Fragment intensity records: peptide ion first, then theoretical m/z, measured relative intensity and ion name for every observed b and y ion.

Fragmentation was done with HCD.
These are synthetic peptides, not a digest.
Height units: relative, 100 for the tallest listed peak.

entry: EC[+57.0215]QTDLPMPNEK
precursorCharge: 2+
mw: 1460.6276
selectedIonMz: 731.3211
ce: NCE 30
peaks:
  147.113: 5  # y1
  276.155: 6  # y2
  290.081: 15  # b2
  358.176: 1  # y6²⁺
  390.198: 5  # y3
  418.139: 5  # b3
  487.251: 100  # y4
  519.187: 2  # b4
  618.292: 8  # y5
  634.214: 2  # b5
  666.800: 2  # y11²⁺
  715.344: 91  # y6
  747.298: 6  # b6
  828.428: 23  # y7
  943.455: 19  # y8
  1044.503: 23  # y9
  1172.562: 10  # y10

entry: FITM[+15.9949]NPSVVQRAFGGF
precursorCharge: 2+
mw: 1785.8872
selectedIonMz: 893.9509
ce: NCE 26
peaks:
  166.086: 4  # y1
  223.108: 4  # y2
  261.160: 15  # b2
  280.129: 6  # y3
  362.207: 12  # b3
  427.198: 13  # y4
  498.235: 4  # y5
  509.243: 13  # b4
  582.812: 7  # y11²⁺
  623.286: 33  # b5
  639.833: 6  # y12²⁺
  645.337: 3  # b11²⁺
  654.336: 22  # y6
  680.856: 18  # b12²⁺
  713.351: 9  # y13²⁺
  720.339: 3  # b6
  754.390: 14  # b13²⁺
  763.875: 46  # y14²⁺
  782.394: 31  # y7
  782.901: 8  # b14²⁺
  807.371: 2  # b7
  811.411: 9  # b15²⁺
  820.417: 5  # y15²⁺
  881.463: 52  # y8
  906.439: 9  # b8
  980.531: 11  # y9
  1005.507: 5  # b9
  1067.563: 13  # y10
  1133.566: 2  # b10
  1164.616: 100  # y11
  1278.659: 30  # y12
  1289.667: 3  # b11
  1360.704: 6  # b12
  1425.694: 6  # y13
  1507.773: 1  # b13
  1526.742: 10  # y14

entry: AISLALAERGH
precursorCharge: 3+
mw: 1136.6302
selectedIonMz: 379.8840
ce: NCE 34
peaks:
  156.077: 26  # y1
  185.128: 51  # b2
  213.098: 17  # y2
  272.160: 52  # b3
  285.143: 10  # y5²⁺
  341.685: 24  # y6²⁺
  369.199: 15  # y3
  377.204: 16  # y7²⁺
  385.245: 1  # b4
  433.746: 2  # y8²⁺
  477.262: 1  # y9²⁺
  498.242: 24  # y4
  569.279: 100  # y5
  682.363: 54  # y6
  753.400: 73  # y7
  866.484: 1  # y8

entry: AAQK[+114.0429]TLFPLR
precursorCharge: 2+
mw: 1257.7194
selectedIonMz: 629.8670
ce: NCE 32
peaks:
  143.081: 9  # b2
  175.119: 16  # y1
  271.140: 12  # b3
  288.203: 3  # y2
  385.256: 88  # y3
  494.801: 6  # y7²⁺
  513.278: 10  # b4
  532.324: 57  # y4
  558.830: 8  # y8²⁺
  594.348: 4  # y9²⁺
  614.326: 4  # b5
  645.408: 41  # y5
  727.410: 5  # b6
  746.456: 100  # y6
  874.478: 6  # b7
  988.594: 50  # y7
  1116.652: 11  # y8

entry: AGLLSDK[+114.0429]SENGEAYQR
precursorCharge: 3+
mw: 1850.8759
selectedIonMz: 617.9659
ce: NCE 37
peaks:
  129.066: 10  # b2
  175.119: 40  # y1
  242.150: 73  # b3
  303.178: 27  # y2
  355.234: 5  # b4
  466.241: 48  # y3
  537.278: 100  # y4
  648.302: 16  # y10²⁺
  666.321: 24  # y5
  723.342: 83  # y6
  749.332: 5  # y12²⁺
  837.385: 70  # y7
  966.428: 44  # y8
  1053.460: 97  # y9
  1295.597: 7  # y10